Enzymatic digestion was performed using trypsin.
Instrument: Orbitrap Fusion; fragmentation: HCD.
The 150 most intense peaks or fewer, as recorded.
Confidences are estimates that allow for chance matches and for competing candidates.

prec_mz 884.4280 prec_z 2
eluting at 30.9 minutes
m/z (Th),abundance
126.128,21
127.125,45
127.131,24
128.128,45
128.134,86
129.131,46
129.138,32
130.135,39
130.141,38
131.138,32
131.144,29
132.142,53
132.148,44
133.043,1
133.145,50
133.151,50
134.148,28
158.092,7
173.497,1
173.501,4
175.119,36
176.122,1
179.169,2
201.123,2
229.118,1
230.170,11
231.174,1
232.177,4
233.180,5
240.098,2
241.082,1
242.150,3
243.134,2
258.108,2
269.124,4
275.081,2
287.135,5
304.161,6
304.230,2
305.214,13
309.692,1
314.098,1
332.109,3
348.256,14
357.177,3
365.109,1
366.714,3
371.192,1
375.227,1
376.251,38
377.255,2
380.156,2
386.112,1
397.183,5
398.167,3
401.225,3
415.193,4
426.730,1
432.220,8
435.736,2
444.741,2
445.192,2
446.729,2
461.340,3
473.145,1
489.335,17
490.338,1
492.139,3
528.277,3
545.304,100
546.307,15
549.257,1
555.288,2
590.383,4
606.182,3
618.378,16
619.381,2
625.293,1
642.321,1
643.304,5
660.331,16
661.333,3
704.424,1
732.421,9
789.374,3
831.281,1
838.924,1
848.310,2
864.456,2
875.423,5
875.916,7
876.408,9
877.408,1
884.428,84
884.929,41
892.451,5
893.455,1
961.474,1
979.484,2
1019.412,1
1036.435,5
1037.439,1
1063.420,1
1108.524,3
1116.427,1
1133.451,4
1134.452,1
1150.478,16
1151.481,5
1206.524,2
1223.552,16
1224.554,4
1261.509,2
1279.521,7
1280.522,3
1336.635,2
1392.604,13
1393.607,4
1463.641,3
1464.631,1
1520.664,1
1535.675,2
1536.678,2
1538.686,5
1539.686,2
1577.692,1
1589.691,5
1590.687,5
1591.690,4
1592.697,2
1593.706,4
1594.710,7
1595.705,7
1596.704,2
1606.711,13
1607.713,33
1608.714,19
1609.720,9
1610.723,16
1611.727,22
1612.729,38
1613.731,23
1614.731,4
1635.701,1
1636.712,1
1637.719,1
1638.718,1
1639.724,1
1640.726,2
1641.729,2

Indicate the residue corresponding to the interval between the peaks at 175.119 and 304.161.
The residue mass of glutamate (E) is 129.043, which matches the gap of 129.042.

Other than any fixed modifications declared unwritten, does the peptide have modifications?
Yes, as follows: a TMTpro tag on the N-terminus and carbamidomethylation on C5.

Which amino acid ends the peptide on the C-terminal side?
Arginine (R).

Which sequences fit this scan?
[+304.2071]-ALENC[+57.0215]SEDLQER - 0.99

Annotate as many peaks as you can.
[(175.119, "y1"), (304.161, "y2"), (432.220, "y3"), (545.304, "y4"), (660.331, "y5"), (789.374, "y6"), (876.408, "y7"), (1036.435, "y8"), (1150.478, "y9"), (1279.521, "y10"), (1392.604, "y11"), (376.251, "b1"), (489.335, "b2"), (618.378, "b3"), (732.421, "b4"), (892.451, "b5"), (979.484, "b6"), (1108.524, "b7"), (1223.552, "b8"), (1336.635, "b9"), (158.092, "y1-17"), (287.135, "y2-17"), (415.193, "y3-17"), (528.277, "y4-17"), (642.321, "y5-18"), (643.304, "y5-17"), (1019.412, "y8-17"), (1133.451, "y9-17"), (1261.509, "y10-18"), (961.474, "b6-18"), (1206.524, "b8-17"), (348.256, "a1"), (461.340, "a2"), (590.383, "a3"), (704.424, "a4"), (864.456, "a5"), (875.423, "parent-18^2"), (875.916, "parent-17^2"), (884.428, "parent^2"), (201.123, "int(DL-28)"), (229.118, "int(DL)"), (240.098, "int(QE-18)"), (242.150, "int(LQ)"), (243.134, "int(LE)"), (258.108, "int(QE)"), (275.081, "int(NC[+57.0215])"), (314.098, "int(SED-18)"), (332.109, "int(SED)"), (357.177, "int(LEN)"), (371.192, "int(LQE)"), (445.192, "int(SEDL)"), (492.139, "int(C[+57.0215]SED)"), (133.043, "immonium C(cam)"), (305.214, "tag ion"), (126.128, "reporter"), (127.125, "reporter"), (127.131, "reporter"), (128.128, "reporter"), (128.134, "reporter"), (129.131, "reporter"), (129.138, "reporter"), (130.135, "reporter"), (130.141, "reporter"), (131.138, "reporter"), (131.144, "reporter"), (132.142, "reporter"), (132.148, "reporter"), (133.145, "reporter"), (133.151, "reporter"), (134.148, "reporter"), (176.122, "y1 M+1"), (377.255, "b1 M+1"), (490.338, "b2 M+1"), (546.307, "y4 M+1"), (619.381, "b3 M+1"), (661.333, "y5 M+1"), (877.408, "y7 M+1"), (884.929, "parent^2 M+1"), (893.455, "b5 M+1"), (1037.439, "y8 M+1"), (1134.452, "y9-17 M+1"), (1151.481, "y9 M+1"), (1224.554, "b8 M+1"), (1280.522, "y10 M+1"), (1393.607, "y11 M+1")]

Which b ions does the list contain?
b1, b2, b3, b4, b5, b6, b7, b8 and b9.

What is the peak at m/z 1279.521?
The peak at m/z 1279.521 is the ion y10, which here means the last 10 residues (ENCSEDLQER), charge 1+.